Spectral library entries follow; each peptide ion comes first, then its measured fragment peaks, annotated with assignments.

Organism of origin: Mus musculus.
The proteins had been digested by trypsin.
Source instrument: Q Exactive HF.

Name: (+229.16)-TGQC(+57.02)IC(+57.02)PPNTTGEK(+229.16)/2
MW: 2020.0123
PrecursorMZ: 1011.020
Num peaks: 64
133.043 3 imm. C(cam)
173.150 9
175.119 7
175.156 5
176.160 8
186.153 5
188.160 9
227.103 3
229.167 3
230.170 100 tag ion
287.192 9
303.223 9 a1
304.162 5
309.156 4 int. PPN
313.244 3
330.235 4
331.218 14 b1
358.229 5
376.276 41 y1
388.240 8 b2
400.275 4
405.267 4
410.204 3 int. PPNT
488.304 11 a3
505.319 6 y2
516.299 22 b3
536.796 4 y8^2
562.341 21 y3
574.377 11
585.322 7
590.256 3
614.291 8
643.326 3
648.335 28 a4
663.388 11 y4
671.430 53
676.330 40 b4
697.314 4
703.894 9
710.356 3
715.327 4
761.419 23 a5
764.437 10 y5
789.414 18 b5
843.425 3
858.435 9
878.481 6 y6
905.449 3
914.462 4
915.461 5
917.473 5
921.450 29 a6
940.469 4
947.393 4
949.444 28 b6
968.470 3
975.533 19 y7
992.560 3
1028.561 3
1054.577 5 y8-H2O
1072.586 47 y8
1232.619 7 y9
1257.593 3 b9
1406.776 4
ID confidence: 99%

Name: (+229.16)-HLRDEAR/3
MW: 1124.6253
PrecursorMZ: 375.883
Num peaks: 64
102.055 7 imm. E
110.072 58 imm. H
112.087 37 imm. R-NH3
113.071 13
114.067 9
115.087 31
116.071 23
158.093 31 y1-NH3
164.082 7 y4^3
170.121 66
173.150 12
175.119 79 y1
175.156 7
176.160 9
180.077 14
182.084 9
184.118 30 b1^2
213.111 6
229.130 17 y2-NH3
230.170 79 tag ion
245.077 15 int. DE
246.156 96 y2
248.181 8
251.152 16
253.166 8
255.109 7
310.198 17 b3-NH3^2
318.711 10 b3^2
327.717 10
331.255 7
339.234 34 a1
340.163 7
340.233 17
357.188 19 y3-H2O
367.230 100 b1
367.712 11 b4-NH3^2
370.208 9 prec-NH3^3
380.209 16 y6^2
426.749 31
440.747 25 b5^2
448.737 8
449.751 7
455.189 10
462.267 7
472.216 8 y4-H2O
473.199 14 y4-NH3
479.330 14
480.314 10 b2
484.259 6
484.753 11
485.268 14
485.763 12
486.263 13
490.226 47 y4
497.340 11
500.212 9
514.264 7 int. LRDE
586.295 8
629.301 25 y5-NH3
699.376 13
717.390 6
725.370 8
734.416 6 b4-NH3
742.385 33 y6-NH3
ID confidence: 95%

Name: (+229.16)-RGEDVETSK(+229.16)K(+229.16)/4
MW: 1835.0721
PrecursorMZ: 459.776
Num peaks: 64
102.056 18 imm. E
110.072 47
112.087 3 imm. R-NH3
120.081 9
158.093 7
173.150 6
175.119 12
176.160 3
188.160 3
193.640 7 b1^2
198.632 9
208.153 4
218.150 3
229.130 3
230.170 60 tag ion
231.156 3
246.156 6
257.148 6
272.674 21
286.672 19 b3^2
295.185 8
308.193 42
344.185 100 b4^2
359.240 7
367.270 4 y2^2
376.276 40 y1
393.720 6 b5^2
410.787 12 y3^2
424.251 4
426.267 8 b2-NH3
444.243 8
493.950 3
497.252 11
516.828 7 y5-H2O^2
525.834 19 y5^2
527.313 3
536.645 4
555.310 16 b3-NH3
559.989 6
560.325 18
560.994 11
561.772 3
563.330 9
575.368 14 y6^2
579.322 4
663.439 4
665.449 3
666.449 3
670.338 48 b4-NH3
687.364 19 b4
760.418 7
761.916 3
763.419 3
763.489 3
764.490 3
765.489 6
767.495 3
769.404 6 b5-NH3
887.479 3 a6
893.531 3
896.538 4
915.475 7 b6
992.597 4
995.607 3
ID confidence: 99%

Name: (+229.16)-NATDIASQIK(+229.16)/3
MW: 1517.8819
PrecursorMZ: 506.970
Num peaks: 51
101.072 5 imm. Q
105.066 5
112.113 2
158.093 2
159.077 2 int. AS
176.160 1
181.061 2
188.160 1
190.053 4
196.145 1
197.129 2
199.072 2
201.124 3
211.181 2
216.098 6 int. SQ
230.170 16 tag ion
248.181 2
249.648 6
300.208 3
307.161 2
316.219 2 a1
331.255 1
344.213 8 b1
359.249 1 y1-NH3
375.274 2
376.276 47 y1
387.256 3 a2
415.251 10 b2
488.304 1 a3
488.358 1
489.360 27 y2
498.288 3 b3-H2O
516.298 6 b3
559.340 4
587.298 1
599.407 1 y3-H2O
600.392 8 y3-NH3
613.317 2 b4-H2O
614.298 2 b4-NH3
617.419 4 y3
630.322 4
631.326 100 b4
669.415 1
687.427 1 y4-NH3
704.451 7 y4
716.416 3 a5
744.410 17 b5
775.486 1 y5
815.448 5 b6
884.470 2 b7-H2O
902.479 1 b7
ID confidence: 99%

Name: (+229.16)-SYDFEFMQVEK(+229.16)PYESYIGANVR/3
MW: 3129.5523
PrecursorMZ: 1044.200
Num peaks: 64
101.072 4 imm. Q
102.055 3 imm. E
104.054 4 imm. M
110.072 13
120.081 20 imm. F
121.029 4
136.076 9 imm. Y
138.055 44
144.066 4
158.093 4 y1-NH3
168.066 15
173.150 4
175.119 19 y1
176.160 6
186.076 6
186.153 4
188.160 9
204.087 14
227.103 3
229.167 3
230.171 100 tag ion
274.188 3 y2
277.119 4 int. FE
289.208 5 a1
290.087 4
313.244 5
317.202 12 b1
371.206 3 y3-NH3
376.276 22
390.168 3 int. PYE
452.272 5 a2
473.329 4
480.267 5 b2
487.307 4 int. EK(+229.16)
516.289 7 y5
595.293 37 b3
619.863 4
629.374 4 y6
631.402 4
687.395 4
701.385 5
742.362 10 b4
757.935 3
772.903 4
773.405 4
792.438 4 y7
813.446 6 y12^2
838.969 4
843.411 6 a5
871.405 26 b5
879.470 12 y8
917.984 4
931.972 6 b11^2
949.562 4
990.481 6 a6
1008.509 5 y9
1018.475 18 b6
1149.514 9 b7
1166.540 3
1171.580 4 y10
1268.630 37 y11
1277.569 8 b8
1376.638 4 b9
1505.680 4 b10
ID confidence: 99%

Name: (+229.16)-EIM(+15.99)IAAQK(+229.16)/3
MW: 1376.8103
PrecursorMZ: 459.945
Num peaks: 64
101.072 3 imm. Q
110.072 2
115.087 3 int. AA-CO
118.087 1
120.081 4
143.082 2 int. AA
148.043 2
169.134 2
173.150 2
175.119 2
183.076 2
188.160 2
200.103 2 int. AQ
204.062 1
214.295 2
222.655 6
229.119 2
229.167 2
230.171 30 tag ion
243.666 5
244.159 3 y2-NH3^2
248.181 2
264.173 2
271.163 1
278.171 3
302.563 1
310.170 12
320.716 13
331.219 5 a1
331.254 1
359.213 32 b1
359.251 1 y1-NH3
375.274 2
376.242 2
376.276 47 y1
416.308 2
433.298 2
444.303 12 a2
447.312 2
454.286 2 b2-H2O
471.296 3
472.298 100 b2
475.344 2
486.324 3 y2-H2O
487.308 14 y2-NH3
489.360 2
504.335 23 y2
511.344 3
527.341 3
528.310 2
540.335 2
555.335 31 b3-CH4SO
558.346 2 y3-NH3
574.369 2
575.373 40 y3
618.330 2
619.333 74 b3
640.425 4
646.410 6 y4
668.420 5 b4-CH4SO
704.424 6 a4
732.418 12 b4
739.458 2 b5-CH4SO
803.456 2 b5
ID confidence: 99%